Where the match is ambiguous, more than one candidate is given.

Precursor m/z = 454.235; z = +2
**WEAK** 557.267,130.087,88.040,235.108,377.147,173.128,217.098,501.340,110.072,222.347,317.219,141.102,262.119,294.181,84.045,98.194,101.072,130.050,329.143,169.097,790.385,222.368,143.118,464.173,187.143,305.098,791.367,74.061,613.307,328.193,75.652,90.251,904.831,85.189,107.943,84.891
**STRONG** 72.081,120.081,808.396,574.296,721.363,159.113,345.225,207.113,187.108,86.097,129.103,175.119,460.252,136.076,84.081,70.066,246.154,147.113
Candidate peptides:
  VSFNDVAR: 99%
Modified residues: none
Matched intensity: 76%
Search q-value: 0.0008
Measured neutral mass: 906.455 Da
Fragment annotation: 72.081 -> immonium V | 88.040 -> immonium D | 120.081 -> immonium F | 159.113 -> a2 | 169.097 -> b2-H2O | 175.119 -> y1 | 187.108 -> b2 | 207.113 -> internal SF-CO | 217.098 -> internal SF-H2O | 235.108 -> internal SF | 246.154 -> y2 | 262.119 -> internal FN | 345.225 -> y3 | 377.147 -> internal FND | 460.252 -> y4 | 557.267 -> y5-NH3 | 574.296 -> y5 | 721.363 -> y6 | 790.385 -> y7-H2O | 791.367 -> y7-NH3 | 808.396 -> y7

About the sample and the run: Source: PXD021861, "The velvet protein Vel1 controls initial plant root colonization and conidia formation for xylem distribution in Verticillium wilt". The biological source of the sample is Verticillium dahliae JR2. Recorded for this sample: strain: JR2; material: mycelium; medium: potato dextrose medium; time: 72 h growth; extract: GFP-Trap affinity pull-down. Digestion of the proteins employed trypsin. What were the spectra measured on? Q Exactive HF. Fragment m/z values are singly charged equivalents where a charge could be assigned, and as recorded otherwise.